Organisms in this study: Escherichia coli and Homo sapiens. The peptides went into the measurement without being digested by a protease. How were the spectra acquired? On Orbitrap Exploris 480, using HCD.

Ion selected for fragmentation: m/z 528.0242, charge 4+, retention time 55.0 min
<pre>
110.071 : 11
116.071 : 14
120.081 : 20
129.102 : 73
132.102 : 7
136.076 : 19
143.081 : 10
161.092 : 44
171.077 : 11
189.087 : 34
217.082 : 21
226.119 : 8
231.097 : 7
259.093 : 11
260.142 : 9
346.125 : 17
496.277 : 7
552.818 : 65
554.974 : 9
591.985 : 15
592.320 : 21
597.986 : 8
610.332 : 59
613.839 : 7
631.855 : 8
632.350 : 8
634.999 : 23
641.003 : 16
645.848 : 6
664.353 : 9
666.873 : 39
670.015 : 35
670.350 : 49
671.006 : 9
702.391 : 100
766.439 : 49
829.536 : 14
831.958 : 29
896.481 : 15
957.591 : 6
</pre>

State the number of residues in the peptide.
It contains 18 residues.

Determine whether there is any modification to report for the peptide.
No, nothing to report.

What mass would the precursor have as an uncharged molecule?
That works out to 2108.068 Da: (m/z − 1.00728) × 4.

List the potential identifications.
TSEEMKAIDGLNRNVRYL, almost certain, 99%

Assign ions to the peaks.
132.102,y1
136.076,Y immonium
161.092,a2
171.077,b2-H2O
189.087,b2
217.082,internal SE
231.097,internal EE-CO
259.093,internal EE
260.142,internal MK
346.125,internal SEE
552.818,y9 2+
554.974,y14 3+
597.986,y15 3+
610.332,y10 2+
641.003,y16 3+
666.873,y11 2+
670.015,y17 3+
670.350,y17 3+ isotope
702.391,y12 2+
766.439,y13 2+
831.958,y14 2+
896.481,y15 2+